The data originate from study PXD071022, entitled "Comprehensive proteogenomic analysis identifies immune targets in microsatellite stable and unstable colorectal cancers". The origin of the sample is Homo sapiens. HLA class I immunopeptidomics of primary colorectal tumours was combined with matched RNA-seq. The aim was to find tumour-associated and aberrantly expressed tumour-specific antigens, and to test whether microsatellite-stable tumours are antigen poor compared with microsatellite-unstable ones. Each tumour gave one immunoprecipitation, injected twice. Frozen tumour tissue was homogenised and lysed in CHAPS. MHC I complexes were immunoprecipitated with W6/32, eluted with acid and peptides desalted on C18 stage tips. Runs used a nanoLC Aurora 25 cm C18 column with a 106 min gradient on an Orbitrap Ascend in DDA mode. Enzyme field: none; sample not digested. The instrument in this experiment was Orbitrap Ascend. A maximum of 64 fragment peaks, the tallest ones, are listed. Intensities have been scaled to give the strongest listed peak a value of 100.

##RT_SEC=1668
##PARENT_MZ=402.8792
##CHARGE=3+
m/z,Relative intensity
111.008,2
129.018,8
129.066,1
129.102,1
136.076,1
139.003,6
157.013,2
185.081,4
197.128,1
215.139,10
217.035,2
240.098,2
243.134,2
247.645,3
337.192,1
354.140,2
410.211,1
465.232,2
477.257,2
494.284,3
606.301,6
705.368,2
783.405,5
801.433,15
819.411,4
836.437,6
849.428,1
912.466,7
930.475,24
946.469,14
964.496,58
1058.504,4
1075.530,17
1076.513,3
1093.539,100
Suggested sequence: LEQNVERRY
Match probability: 99%
PTMs: none | Chemical formula: C51H83N17O17 | Calculated mass: 1205.6153 Da | Backbone bonds with an ion: 4 of 8 | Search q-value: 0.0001 | Protein: Bromodomain adjacent to zinc finger domain protein 2A (BAZ2A, Q9UIF9) | Location: 1593-1601 | Protein's organism: Homo sapiens | Precursor neutral mass: 1205.616 Da
Annotated peaks: 136.076 imm. Y, 215.139 a2, 243.134 b2, 247.645 y3 2+, 410.211 y6-NH3 2+, 477.257 y3-NH3, 494.284 y3, 606.301 y4-NH3, 705.368 y5-NH3, 819.411 y6-NH3, 836.437 y6, 964.496 y7, 1075.530 y8-H2O, 1076.513 y8-NH3, 1093.539 y8